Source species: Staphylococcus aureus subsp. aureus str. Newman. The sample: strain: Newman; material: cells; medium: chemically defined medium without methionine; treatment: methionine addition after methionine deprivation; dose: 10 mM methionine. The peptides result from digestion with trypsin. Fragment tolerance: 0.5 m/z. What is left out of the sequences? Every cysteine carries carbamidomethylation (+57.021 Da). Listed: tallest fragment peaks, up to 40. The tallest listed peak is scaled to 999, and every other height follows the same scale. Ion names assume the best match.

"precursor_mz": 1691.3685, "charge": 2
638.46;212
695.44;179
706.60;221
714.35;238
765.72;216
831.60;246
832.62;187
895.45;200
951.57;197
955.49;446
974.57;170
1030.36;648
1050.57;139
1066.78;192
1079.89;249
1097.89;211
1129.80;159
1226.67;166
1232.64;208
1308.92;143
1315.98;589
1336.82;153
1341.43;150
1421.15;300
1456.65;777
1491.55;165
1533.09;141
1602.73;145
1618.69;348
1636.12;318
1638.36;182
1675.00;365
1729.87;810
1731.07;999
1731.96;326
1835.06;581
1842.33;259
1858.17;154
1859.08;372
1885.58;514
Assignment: no reliable match
Measured neutral mass: 3380.722 Da